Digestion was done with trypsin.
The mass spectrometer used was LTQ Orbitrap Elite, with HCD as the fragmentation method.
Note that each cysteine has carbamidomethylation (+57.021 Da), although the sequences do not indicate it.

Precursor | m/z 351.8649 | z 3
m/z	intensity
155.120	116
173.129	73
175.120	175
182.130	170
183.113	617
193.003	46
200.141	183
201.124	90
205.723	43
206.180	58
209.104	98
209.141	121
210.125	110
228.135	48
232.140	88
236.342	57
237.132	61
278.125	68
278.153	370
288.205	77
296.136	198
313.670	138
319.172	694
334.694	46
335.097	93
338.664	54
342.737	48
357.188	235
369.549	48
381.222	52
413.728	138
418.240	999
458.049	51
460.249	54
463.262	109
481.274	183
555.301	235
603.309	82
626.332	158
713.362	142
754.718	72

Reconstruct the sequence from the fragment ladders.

With a charge of 3+, the precursor at m/z 351.8649 amounts to 1052.573 Da as a neutral molecule.

y series (read from the C-terminus; start 19.018, water plus a proton):
y1 175.120: +156.102 = R
y2 232.140: +57.020 = G
y3 319.172: +87.032 = S
y4 418.240: +99.068 = V
y5 555.301: +137.061 = H
y6 626.332: +71.031 = A
y7 713.362: +87.030 = S
Subtracting the last y ion from MH+: 340.22 = a gap, left open

Reading, N- to C-terminus: [gap 340.22]SAHVSGR (unresolved stretches are given as masses).

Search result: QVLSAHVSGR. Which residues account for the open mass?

Gap 340.22 -> QVL (340.211)
The peptide's calculated mass is 1052.573 Da.

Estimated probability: 99%
Fragment assignments:
y4: 418.240
y3: 319.172
int. LS-H2O: 183.113
y5++: 278.153
y5: 555.301
y7++: 357.188
int. SAH: 296.136
a2: 200.141
b5-H2O: 481.274
y1: 175.120
y6: 626.332
y7: 713.362
y6++: 313.670
y8++: 413.728
int. HV-CO: 209.141
b2-H2O: 210.125
y9++: 463.262
int. AH: 209.104
int. LS: 201.124
y2: 232.140
int. LS-CO: 173.129
int. SAH-H2O: 278.125
int. HV: 237.132
b2: 228.135